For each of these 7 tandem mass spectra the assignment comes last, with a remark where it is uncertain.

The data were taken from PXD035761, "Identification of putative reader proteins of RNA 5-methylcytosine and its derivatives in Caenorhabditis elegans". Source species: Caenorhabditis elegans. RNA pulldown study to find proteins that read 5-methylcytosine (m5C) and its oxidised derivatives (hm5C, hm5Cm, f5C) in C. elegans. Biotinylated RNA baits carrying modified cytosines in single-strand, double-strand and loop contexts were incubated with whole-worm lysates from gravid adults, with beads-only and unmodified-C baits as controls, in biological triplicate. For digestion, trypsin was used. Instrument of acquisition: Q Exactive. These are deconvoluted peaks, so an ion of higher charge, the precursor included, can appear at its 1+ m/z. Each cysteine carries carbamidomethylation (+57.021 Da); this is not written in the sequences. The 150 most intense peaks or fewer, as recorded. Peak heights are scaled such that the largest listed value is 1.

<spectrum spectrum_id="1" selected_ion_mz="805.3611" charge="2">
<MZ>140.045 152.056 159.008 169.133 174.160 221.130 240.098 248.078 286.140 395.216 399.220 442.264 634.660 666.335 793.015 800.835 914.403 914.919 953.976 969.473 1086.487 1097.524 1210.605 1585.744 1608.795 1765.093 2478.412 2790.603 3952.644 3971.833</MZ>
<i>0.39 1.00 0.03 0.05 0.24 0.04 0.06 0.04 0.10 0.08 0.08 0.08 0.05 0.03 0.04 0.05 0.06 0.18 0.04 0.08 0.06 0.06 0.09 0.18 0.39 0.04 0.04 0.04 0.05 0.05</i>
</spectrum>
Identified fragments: no ion series assigned
Suggested sequence: not identified

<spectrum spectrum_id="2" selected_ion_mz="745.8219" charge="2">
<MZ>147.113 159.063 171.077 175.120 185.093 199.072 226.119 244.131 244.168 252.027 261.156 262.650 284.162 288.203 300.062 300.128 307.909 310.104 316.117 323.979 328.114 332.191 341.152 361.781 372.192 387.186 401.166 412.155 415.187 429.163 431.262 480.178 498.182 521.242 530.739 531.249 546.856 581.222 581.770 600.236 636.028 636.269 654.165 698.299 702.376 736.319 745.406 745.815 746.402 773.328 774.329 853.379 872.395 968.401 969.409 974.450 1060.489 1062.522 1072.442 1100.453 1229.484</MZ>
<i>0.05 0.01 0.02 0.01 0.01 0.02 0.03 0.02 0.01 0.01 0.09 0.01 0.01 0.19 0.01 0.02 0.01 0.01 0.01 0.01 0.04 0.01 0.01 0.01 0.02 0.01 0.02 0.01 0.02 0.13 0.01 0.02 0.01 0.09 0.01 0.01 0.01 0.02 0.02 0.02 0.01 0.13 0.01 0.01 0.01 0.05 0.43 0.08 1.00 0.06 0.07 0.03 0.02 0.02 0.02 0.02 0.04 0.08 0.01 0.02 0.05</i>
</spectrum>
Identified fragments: no ion series assigned
Suggested sequence: no confident match

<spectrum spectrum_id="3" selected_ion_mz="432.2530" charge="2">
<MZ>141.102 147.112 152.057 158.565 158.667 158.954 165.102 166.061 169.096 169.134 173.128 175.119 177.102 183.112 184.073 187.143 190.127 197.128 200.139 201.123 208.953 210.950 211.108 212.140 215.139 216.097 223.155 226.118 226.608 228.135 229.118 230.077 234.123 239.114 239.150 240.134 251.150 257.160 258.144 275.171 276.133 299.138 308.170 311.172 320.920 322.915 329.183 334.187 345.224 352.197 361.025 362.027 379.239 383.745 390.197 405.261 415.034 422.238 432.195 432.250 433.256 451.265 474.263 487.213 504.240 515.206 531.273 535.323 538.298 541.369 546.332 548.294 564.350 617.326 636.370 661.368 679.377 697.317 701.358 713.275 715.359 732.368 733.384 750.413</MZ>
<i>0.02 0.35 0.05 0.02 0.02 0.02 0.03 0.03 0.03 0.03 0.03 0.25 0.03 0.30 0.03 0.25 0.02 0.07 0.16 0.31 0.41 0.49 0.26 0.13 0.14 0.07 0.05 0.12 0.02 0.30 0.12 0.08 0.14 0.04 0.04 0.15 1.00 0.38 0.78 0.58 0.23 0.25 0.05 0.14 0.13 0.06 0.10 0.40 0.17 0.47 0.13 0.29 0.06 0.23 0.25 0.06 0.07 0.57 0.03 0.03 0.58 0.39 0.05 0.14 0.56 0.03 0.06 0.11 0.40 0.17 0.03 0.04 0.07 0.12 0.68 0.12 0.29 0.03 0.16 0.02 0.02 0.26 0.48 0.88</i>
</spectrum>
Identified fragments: y1 +K = 147.112, y2 +Q = 275.171, y3 +F = 422.238, y4 +L = 535.323, y5 +T = 636.370, y6 +N = 750.413, b2 +IN = 228.135, b3 +T = 329.183, y2-H2O = 257.160, y2-NH3 = 258.144, y6-NH3 = 733.384, b2-NH3 = 211.108, b3-H2O = 311.172, a2 = 200.139, prec++ = 432.250
Suggested sequence: INTLFQK
Reliability: 0.95

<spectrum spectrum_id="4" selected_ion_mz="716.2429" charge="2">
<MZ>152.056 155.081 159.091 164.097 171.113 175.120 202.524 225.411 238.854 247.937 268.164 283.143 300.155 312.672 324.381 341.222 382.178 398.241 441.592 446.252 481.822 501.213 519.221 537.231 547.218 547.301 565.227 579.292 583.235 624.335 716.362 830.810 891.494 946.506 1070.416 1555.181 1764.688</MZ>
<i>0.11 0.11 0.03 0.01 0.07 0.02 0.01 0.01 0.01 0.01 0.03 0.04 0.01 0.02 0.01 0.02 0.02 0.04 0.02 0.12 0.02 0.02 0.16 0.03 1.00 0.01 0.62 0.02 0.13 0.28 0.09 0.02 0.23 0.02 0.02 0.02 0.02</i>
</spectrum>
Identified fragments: no ion series assigned
Suggested sequence: no peptide assigned

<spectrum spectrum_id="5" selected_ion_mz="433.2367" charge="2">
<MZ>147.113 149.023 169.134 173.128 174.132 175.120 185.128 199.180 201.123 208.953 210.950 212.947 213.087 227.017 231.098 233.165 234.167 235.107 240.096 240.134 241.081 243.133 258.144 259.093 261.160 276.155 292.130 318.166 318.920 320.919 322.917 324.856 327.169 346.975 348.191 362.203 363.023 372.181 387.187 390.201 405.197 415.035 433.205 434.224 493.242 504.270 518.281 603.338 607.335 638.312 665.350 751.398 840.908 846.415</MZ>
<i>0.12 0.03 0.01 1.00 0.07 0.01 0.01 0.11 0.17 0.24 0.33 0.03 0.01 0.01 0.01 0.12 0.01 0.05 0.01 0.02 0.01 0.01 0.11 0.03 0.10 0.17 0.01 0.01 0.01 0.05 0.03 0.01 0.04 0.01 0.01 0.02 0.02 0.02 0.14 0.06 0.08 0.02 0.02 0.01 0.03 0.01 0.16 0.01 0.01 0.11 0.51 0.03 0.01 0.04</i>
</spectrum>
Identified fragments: y1 +K = 147.113, y2 +E = 276.155, y3 +E = 405.197, y4 +L = 518.281, y5 +F = 665.350, b2 +SL = 201.123, b3 +F = 348.191, y2-H2O = 258.144, y3-H2O = 387.187, a2 = 173.128, int. EE-CO = 231.098, int. LF-CO = 233.165, int. EE-H2O = 241.081, int. LE = 243.133, int. EE = 259.093, int. LF = 261.160, int. FLE = 390.201, a2 isotope = 174.132, int. LF-CO isotope = 234.167
Suggested sequence: SLFLEEK
Reliability: 0.80
Competing matches: anything else [0.20]

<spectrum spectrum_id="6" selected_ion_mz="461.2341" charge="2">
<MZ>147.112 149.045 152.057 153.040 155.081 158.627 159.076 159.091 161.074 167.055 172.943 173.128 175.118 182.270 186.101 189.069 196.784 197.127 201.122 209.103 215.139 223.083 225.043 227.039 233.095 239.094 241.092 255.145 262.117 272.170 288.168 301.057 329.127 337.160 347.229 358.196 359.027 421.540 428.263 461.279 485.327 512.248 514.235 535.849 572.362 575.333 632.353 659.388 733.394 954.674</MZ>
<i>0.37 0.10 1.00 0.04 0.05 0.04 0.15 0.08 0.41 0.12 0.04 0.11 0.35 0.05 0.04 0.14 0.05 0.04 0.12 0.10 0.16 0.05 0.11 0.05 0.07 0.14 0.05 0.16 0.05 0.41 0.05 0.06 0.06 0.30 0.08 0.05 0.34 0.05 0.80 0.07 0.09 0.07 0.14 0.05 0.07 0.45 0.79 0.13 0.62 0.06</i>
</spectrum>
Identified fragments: y1 +R = 175.118, y2 +P = 272.170, y4 +GV = 428.263, y5 +F = 575.333, y5++ = 288.168, y6 +G = 632.353, y7 +T = 733.394, b2 +GM = 189.069, y2-NH3 = 255.145, y7-H2O++ = 358.196, b4-H2O = 329.127, a2 = 161.074, a3 = 262.117, int. TG = 159.076, int. VP = 197.127, int. MT = 233.095
Suggested sequence: GMTGFGVPR
Reliability: 0.98

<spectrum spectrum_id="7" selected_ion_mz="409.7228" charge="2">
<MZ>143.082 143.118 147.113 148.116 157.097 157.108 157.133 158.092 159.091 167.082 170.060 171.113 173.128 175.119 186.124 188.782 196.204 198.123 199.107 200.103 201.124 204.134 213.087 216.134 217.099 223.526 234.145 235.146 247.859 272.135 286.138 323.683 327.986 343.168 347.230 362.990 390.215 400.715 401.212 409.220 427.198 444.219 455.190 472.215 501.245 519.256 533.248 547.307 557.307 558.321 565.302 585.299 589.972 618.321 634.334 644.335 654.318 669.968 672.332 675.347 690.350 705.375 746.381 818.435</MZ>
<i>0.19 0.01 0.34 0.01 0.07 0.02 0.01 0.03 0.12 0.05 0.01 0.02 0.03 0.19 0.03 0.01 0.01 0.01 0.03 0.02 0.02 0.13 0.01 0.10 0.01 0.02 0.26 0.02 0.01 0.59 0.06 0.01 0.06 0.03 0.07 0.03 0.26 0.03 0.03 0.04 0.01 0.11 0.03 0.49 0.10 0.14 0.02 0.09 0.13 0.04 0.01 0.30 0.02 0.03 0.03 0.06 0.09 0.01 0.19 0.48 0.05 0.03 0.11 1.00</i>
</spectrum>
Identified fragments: y1 +K = 147.113, y2 +S = 234.145, y3 +L = 347.230, b3 +REG = 343.168, b4 +E = 472.215, b5 +L = 585.299, b6 +S = 672.332, y2-H2O = 216.134, b4-NH3 = 455.190, b6-H2O = 654.318, a4 = 444.219, a5 = 557.307, a6 = 644.335, prec-H2O++ = 400.715, prec-NH3++ = 401.212, prec = 818.435, y1 isotope = 148.116, y2 isotope = 235.146
Suggested sequence: REGELSK
Reliability: 0.65
Competing matches: anything else [0.35]